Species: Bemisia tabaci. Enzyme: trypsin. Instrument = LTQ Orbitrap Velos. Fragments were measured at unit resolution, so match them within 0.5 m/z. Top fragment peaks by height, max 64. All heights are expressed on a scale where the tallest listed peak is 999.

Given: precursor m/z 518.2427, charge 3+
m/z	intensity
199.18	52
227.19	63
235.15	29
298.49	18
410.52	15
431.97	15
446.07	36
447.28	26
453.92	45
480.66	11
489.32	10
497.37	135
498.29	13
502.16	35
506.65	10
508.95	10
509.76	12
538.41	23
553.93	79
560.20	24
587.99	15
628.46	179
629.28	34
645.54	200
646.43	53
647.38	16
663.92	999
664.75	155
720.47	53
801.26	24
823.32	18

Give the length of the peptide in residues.
Length: 14 residues.

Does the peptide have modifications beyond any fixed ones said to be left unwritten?
Yes, specifically methylthio (MMTS) blocking on C4 and methylthio (MMTS) blocking on C12.

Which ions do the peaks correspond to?
453.92 → y8(2+)
497.37 → y9(2+) +S
553.93 → y10(2+) +I
628.46 → y11(2+) +C(mmts)
663.92 → y12(2+) +A
720.47 → y13(2+) +L
227.19 → b2 +LL
447.28 → b4 +AC(mmts)
560.20 → b5 +I
446.07 → b8(2+) +SSR
199.18 → a2

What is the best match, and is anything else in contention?
1) LLAC(mmts)ISSRPGQC(mmts)GR: 0.99

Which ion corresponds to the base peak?
For m/z 663.92, the assignment is y12(2+): the last 12 residues (ACISSRPGQCGR), charge 2+.